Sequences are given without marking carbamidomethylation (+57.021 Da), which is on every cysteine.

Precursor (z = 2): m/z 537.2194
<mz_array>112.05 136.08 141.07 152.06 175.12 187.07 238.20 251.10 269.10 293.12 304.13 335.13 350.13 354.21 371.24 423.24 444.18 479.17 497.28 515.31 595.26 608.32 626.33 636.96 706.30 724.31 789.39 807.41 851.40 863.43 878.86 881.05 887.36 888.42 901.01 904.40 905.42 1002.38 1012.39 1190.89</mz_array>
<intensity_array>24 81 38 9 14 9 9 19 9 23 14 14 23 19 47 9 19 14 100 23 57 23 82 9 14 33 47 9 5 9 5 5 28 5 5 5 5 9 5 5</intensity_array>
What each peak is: {"y1": 175.12, "y3": 371.24, "y5": 595.26, "y7": 887.36, "y7^2+": 444.18, "y8": 1002.38, "b3": 350.13, "b4": 479.17, "y3-NH3": 354.21, "y5-H3PO4": 497.28, "y6-H3PO4": 626.33, "y7-H3PO4": 789.39, "immonium Y": 136.08}
Matches: {"ADYEGS[Phospho]PVR": "very strong, 99%"}
Modified residues: phosphorylation on S6
Precursor error: +1.5 ppm
Share of listed intensity explained: 61%
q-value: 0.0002
Precursor neutral mass: 1072.424 Da
Residues the ladder does not order: G5-S6, P7-V8

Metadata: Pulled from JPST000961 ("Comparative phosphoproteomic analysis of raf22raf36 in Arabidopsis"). Taxonomy: Arabidopsis thaliana. The study examines how the Raf-like kinases Raf36 and Raf22, which act downstream of SnRK2 kinases, shape abscisic acid (ABA) signalling in Arabidopsis. Phosphoproteomes of wild-type and raf22raf36-1 double mutant plants were compared to find proteins phosphorylated downstream of these kinases. The proteins had been digested by trypsin. Instrument for these spectra: TripleTOF 5600.